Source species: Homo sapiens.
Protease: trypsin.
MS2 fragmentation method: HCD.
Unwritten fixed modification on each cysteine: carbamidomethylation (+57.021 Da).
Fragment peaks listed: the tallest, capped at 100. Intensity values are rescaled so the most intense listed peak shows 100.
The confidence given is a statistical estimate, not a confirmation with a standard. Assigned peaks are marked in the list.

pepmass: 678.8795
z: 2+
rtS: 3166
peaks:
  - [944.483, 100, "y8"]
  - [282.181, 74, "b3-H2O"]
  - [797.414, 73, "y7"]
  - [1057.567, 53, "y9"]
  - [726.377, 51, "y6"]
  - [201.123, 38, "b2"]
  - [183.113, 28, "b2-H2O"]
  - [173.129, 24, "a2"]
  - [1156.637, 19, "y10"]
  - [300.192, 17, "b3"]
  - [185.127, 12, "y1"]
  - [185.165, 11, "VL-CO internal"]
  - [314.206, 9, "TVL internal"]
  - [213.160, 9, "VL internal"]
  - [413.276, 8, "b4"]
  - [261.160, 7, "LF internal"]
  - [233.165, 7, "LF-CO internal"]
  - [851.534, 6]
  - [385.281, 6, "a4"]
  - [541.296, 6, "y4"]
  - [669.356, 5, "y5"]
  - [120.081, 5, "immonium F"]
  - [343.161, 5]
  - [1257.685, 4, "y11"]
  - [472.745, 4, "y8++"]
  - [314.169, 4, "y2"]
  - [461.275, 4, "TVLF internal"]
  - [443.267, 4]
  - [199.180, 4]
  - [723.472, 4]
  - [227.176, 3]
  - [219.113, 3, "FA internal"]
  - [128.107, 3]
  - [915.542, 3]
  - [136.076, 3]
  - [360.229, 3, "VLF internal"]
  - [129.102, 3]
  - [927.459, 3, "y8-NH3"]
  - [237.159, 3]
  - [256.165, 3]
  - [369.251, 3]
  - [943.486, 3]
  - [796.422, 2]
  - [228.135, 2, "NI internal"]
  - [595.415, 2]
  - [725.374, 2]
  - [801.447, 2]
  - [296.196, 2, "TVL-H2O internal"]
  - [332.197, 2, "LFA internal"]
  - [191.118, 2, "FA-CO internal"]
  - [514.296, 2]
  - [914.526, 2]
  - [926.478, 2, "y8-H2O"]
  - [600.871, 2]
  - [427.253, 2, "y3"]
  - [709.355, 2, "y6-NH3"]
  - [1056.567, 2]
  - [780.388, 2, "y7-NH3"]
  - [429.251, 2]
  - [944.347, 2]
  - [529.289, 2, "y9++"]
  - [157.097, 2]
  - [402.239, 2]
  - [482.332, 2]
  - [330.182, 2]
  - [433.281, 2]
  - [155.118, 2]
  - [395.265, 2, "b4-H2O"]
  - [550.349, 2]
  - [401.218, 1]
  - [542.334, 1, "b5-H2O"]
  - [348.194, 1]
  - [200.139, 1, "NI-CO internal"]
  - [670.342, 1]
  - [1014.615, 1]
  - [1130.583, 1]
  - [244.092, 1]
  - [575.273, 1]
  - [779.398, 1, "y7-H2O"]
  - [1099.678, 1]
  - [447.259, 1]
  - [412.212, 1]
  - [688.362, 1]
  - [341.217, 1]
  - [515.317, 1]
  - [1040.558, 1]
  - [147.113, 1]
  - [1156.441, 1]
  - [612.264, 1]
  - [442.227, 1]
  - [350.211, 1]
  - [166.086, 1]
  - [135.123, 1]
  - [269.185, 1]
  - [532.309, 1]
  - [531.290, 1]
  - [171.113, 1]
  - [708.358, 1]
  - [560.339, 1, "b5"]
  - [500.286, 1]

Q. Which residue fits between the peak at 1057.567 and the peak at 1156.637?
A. The gap comes to 99.070. The residue that fits is valine (V), residue mass 99.068.

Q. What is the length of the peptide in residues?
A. Residue count: 12.

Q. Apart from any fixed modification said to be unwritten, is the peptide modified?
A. Yes; a heavy SILAC label on R12.

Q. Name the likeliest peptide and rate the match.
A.
  VTVLFAGQNIER(+10) [99%]

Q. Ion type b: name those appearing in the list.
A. b2, b3, b4 and b5.